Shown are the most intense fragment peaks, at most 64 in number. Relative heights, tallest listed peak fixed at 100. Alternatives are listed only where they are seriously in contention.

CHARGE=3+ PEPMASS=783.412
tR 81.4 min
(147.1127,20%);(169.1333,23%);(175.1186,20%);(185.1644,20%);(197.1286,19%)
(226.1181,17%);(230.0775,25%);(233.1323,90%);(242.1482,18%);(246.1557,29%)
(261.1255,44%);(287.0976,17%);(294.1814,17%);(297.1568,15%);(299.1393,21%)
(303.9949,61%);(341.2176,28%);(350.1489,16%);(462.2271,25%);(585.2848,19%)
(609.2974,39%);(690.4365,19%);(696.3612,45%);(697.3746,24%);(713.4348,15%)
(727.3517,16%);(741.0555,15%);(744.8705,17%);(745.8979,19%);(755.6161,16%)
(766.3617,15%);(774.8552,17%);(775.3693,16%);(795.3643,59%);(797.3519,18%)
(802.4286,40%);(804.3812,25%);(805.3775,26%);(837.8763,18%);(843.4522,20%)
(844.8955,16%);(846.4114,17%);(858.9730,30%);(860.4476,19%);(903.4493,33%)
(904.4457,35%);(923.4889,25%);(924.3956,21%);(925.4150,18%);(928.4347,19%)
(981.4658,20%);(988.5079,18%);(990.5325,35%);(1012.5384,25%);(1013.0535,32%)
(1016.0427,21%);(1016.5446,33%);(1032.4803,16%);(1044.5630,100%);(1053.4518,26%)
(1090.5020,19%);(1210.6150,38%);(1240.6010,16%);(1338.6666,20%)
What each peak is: 147.1127: y1 +K, 696.3612: y12 2+, 745.8979: y13 2+ +V, 802.4286: y14 2+ +L, 858.9730: y15 2+ +I, 923.4889: y16 2+ +E, 1016.0427: y18 2+ +GQ, 1044.5630: y19 2+ +G, 261.1255: b2 +M(+15.99)L, 197.1286: b2-CH4SO, 727.3517: b7-H2O, 233.1323: a2, 1016.5446: y18 2+ iso1
Matches:
- M(+15.99)LGGQEILVPLRDSM(+15.99)TVSELK [fairly high]
Elemental formula: C100H174N26O34S2
Calculated mass: 2347.2127 Da
Matched intensity: 30%
Bonds covered: 8 of 20
Another precursor seems to contribute: AFVHWYVGEGM(+15.99)EEGEFSEAR, charge 3, m/z 782.68; its peaks: 175.1186: y1, 246.1557: y2, 462.2271: y4, 609.2974: y5, 795.3643: y7, 804.3812: b6, 903.4493: b7, 1053.4518: y9

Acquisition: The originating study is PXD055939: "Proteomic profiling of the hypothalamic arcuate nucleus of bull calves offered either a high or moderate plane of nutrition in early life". This sample is of Bos taurus origin. Recorded for this sample: material: hypothalamic arcuate nucleus. Cleaved with trypsin. These are HCD spectra acquired on Q Exactive HF.